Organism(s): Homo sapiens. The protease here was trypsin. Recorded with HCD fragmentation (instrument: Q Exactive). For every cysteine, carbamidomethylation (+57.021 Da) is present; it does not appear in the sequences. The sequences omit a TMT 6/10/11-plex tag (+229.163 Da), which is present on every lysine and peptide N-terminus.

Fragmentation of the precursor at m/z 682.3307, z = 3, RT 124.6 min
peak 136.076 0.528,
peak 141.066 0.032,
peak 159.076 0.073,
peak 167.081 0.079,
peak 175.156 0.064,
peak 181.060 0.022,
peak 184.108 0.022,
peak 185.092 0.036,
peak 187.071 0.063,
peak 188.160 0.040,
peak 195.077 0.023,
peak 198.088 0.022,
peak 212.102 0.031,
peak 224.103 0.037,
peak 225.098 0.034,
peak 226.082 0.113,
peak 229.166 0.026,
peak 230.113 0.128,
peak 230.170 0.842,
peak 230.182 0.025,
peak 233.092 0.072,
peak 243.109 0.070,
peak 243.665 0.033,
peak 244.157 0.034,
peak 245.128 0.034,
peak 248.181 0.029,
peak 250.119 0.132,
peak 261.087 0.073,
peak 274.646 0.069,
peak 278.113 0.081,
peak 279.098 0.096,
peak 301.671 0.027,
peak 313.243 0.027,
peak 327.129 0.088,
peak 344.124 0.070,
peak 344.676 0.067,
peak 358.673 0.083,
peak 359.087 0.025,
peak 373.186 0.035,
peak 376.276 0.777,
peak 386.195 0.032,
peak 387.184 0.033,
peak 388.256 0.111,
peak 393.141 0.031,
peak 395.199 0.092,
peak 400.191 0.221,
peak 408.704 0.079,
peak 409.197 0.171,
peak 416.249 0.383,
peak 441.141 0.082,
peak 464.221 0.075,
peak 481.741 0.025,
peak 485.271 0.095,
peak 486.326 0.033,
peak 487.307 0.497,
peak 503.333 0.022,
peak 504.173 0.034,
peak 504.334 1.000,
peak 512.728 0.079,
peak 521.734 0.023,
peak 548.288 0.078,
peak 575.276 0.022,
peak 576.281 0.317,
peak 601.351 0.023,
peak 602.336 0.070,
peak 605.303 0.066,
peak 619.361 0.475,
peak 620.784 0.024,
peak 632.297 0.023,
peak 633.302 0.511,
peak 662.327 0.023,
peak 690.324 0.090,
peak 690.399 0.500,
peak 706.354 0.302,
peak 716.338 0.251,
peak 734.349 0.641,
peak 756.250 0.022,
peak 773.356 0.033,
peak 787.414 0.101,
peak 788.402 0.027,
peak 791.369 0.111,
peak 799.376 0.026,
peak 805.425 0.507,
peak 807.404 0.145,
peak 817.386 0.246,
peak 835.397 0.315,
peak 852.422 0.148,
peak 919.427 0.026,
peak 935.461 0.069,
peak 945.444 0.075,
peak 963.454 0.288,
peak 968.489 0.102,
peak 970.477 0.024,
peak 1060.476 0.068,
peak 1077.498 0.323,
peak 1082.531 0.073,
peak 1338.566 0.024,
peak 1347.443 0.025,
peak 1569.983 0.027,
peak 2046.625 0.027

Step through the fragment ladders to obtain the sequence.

Precursor m/z 682.3307, charge 3+, neutral mass 2043.970 Da.

Take water plus a proton (19.018) as the start and read the y series from the C-terminus:
y1 376.276: +357.258 = K(+229.16)
y2 504.334: +128.058 = Q
y3 619.361: +115.027 = D
y4 690.399: +71.038 = A
y5 805.425: +115.026 = D
y6 968.489: +163.064 = Y
y7 1082.531: +114.042 = N
The last y ion falls 962.45 short of MH+, which corresponds to a stretch that the mass alone does not identify

b series read N-terminus first; origin at a proton (1.007):
b1 416.249: +415.242 = W with the terminal +229.16
b2 576.281: +160.032 = C(+57.02)
b3 633.302: +57.021 = G
b4 734.349: +101.047 = T
b5 835.397: +101.048 = T
b6 963.454: +128.057 = Q
b7 1077.498: +114.044 = N

WCGTTQNYDADQK matches; calculated mass 2043.973 Da.

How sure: 99%
Fragment annotation:
mz,ion
376.276,y1 +K
504.334,y2 +Q
619.361,y3 +D
690.399,y4 +A
805.425,y5 +D
968.489,y6 +Y
1082.531,y7 +N
416.249,b1 +W
576.281,b2 +C
633.302,b3 +G
734.349,b4 +T
835.397,b5 +T
963.454,b6 +Q
1077.498,b7 +N
486.326,y2-H2O
487.307,y2-NH3
244.157,y2-NH3(2+)
601.351,y3-H2O
602.336,y3-NH3
301.671,y3-NH3(2+)
787.414,y5-H2O
788.402,y5-NH3
716.338,b4-H2O
817.386,b5-H2O
945.444,b6-H2O
1060.476,b7-NH3
1338.566,b9-NH3
388.256,a1
548.288,a2
605.303,a3
706.354,a4
807.404,a5
935.461,a6
141.066,int GT-H2O
159.076,int GT
187.071,int DA
212.102,int TQ-H2O
230.113,int TQ
243.109,int QN
250.119,int NY-CO
278.113,int NY
279.098,int YD
393.141,int NYD
136.076,imm(Y)
230.170,intact tag